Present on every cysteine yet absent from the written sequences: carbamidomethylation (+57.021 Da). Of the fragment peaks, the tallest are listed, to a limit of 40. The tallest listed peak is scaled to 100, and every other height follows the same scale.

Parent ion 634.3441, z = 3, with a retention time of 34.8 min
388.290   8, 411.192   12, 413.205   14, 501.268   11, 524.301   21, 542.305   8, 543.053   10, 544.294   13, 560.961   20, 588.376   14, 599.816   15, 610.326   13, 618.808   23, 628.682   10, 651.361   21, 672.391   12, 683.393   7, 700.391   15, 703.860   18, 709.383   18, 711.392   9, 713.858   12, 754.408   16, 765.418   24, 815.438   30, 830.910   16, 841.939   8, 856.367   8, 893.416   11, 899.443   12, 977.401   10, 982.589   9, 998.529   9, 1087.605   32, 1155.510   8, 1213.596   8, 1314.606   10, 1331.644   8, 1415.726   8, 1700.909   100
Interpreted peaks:
ion	m/z
y3 +LKK	388.290
y5 +AE	588.376
y10	1087.605
y10^2	544.294
y13 +DVN	1415.726
y15^2 +TL	815.438
y16 +A	1700.909
b7	700.391
y16-H2O^2	841.939
a7	672.391
parent-NH3^3	628.682
Top hit: SIATLDVNPDSTVAELKK (probable)
Mods: none
Molecular formula: C82H141N21O30
Precursor error: -2.5 ppm
Share of listed intensity explained: 40%
Bonds covered: 7 of 17
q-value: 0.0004
Source protein: Ubiquitin-like domain-containing protein (CHLRE_14g615050v5, A0A2K3CXI8)
Taxon: Chlamydomonas reinhardtii
Precursor neutral mass: 1900.010 Da

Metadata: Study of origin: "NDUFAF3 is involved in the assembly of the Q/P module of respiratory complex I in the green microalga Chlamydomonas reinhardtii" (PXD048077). The sample analysed here came from Chlamydomonas reinhardtii. Digestion of the proteins employed trypsin. Acquisition instrument: Q Exactive.